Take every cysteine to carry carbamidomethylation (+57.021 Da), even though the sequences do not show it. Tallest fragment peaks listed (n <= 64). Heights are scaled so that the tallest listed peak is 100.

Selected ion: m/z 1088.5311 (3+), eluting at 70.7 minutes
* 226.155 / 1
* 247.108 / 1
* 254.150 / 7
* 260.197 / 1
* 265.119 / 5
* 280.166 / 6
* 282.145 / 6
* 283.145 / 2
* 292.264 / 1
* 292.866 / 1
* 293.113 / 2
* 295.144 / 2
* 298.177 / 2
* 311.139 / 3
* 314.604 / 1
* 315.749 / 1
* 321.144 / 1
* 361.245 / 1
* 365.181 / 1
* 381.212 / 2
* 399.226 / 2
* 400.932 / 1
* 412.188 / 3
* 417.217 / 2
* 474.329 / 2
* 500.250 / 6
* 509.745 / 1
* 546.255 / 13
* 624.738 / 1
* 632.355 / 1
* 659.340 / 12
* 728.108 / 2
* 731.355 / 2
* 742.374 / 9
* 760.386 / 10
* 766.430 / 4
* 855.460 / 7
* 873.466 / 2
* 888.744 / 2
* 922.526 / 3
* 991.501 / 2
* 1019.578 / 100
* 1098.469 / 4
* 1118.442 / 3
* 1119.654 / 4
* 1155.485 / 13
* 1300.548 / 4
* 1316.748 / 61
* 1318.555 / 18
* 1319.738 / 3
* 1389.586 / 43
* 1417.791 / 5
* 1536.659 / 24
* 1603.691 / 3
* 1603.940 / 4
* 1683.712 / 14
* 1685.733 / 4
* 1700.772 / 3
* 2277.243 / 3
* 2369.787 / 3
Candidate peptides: {"ATVTSQEHDEGYAFFYTPTVPGVYEITIK": 0.99}
Modifications: none
Elemental formula: C151H219N33O48
Share of listed intensity explained: 78%
Cleavages seen: 13 of 28
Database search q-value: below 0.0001
Annotated peaks:
1019.58 y9+
1316.75 y12+
1389.59 b13+
1536.66 b14+
1318.56 b12+
546.26 internal PGVYE
1155.49 b11+
659.34 internal PGVYEI
254.15 b3-H2O+
855.46 y15-H2O++
280.17 internal PTV-H2O
265.12 internal YT
1417.79 y13+
1098.47 b10+
766.43 y6+
1300.55 b12-H2O+
922.53 y8+
412.19 internal FYT
311.14 internal FY
283.15 internal FY-CO
293.11 internal YE
295.14 internal FF
474.33 y4+
399.23 internal TPTV
417.22 internal PGVY
298.18 internal PTV
361.25 y3+
260.20 y2+
247.11 internal YT-H2O

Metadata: The sample under study is from Schistosoma mansoni. Experimental condition: material: esophageal fragment; time: adult, 45 days after mouse infection. The proteins were cleaved with trypsin.